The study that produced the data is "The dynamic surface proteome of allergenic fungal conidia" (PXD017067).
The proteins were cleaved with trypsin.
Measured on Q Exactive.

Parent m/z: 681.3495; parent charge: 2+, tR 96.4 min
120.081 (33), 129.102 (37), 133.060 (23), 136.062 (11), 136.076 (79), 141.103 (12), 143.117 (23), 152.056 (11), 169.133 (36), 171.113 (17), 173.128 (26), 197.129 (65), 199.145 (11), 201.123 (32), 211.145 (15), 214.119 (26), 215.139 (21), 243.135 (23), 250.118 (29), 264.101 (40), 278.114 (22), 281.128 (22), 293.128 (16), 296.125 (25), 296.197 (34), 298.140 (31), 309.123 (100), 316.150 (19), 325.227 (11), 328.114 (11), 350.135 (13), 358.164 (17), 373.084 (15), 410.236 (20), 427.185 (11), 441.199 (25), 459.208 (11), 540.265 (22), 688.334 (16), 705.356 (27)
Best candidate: LEDTVVPVVNYN
Certainty: 0.99
PTMs: none; Theoretical neutral mass: 1360.6874 Da; Precursor mass error: -2.2 ppm; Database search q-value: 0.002; Protein: Dipeptidyl-peptidase 5 (AFUA_2G09030, P0C959); Location: 710-721; Peptide ends: one end was not made by the enzyme; Order not fixed by the main ion series: L1-E2, P7-N10
Assignments:
ion	m/z
y1	133.060
y2	296.125
y6	705.356
b2	243.135
b3	358.164
b4	459.208
y2-H2O	278.114
y6-NH3	688.334
b4-H2O	441.199
b5-H2O	540.265
a2	215.139
int(VVP)	296.197
int(DTV-H2O)	298.140
int(DTV)	316.150
immonium Y	136.076